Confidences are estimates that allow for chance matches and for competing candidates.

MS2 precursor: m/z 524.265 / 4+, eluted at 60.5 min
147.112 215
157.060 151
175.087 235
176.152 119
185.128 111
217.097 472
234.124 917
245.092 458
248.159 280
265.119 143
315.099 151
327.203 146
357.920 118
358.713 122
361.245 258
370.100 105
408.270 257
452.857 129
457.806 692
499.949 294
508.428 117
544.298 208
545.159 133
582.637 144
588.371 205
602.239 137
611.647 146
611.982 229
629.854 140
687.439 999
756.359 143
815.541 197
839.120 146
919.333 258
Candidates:
1. NFSDDEKNDDVKVNILTK, 0.99
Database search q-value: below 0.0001
Measured neutral mass: 2093.031 Da
Fragment annotation:
m/z 147.112: y1
m/z 234.124: a2
m/z 245.092: b2-17
m/z 248.159: y2
m/z 327.203: int. VNI
m/z 361.245: y3
m/z 408.270: y7^2+
m/z 457.806: y8^2+
m/z 544.298: y14^3+
m/z 582.637: y15^3+
m/z 588.371: y5
m/z 611.647: y16^3+
m/z 611.982: y16^3+ iso1
m/z 629.854: y11^2+
m/z 687.439: y6
m/z 815.541: y7

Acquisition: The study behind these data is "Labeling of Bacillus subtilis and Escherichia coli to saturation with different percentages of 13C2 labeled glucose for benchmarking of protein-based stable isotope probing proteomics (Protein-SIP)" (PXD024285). The study covers Escherichia coli and Bacillus subtilis subsp. subtilis 6051-HGW. Sample conditions: strain: ATCC 6051; material: cells; medium: Bacillus minimal medium with glucose; treatment: glucose-2-13C labeling; dose: 0% 13C2 glucose (natural abundance). Enzyme: trypsin. Fragment spectra were generated by HCD and measured on Q Exactive Plus.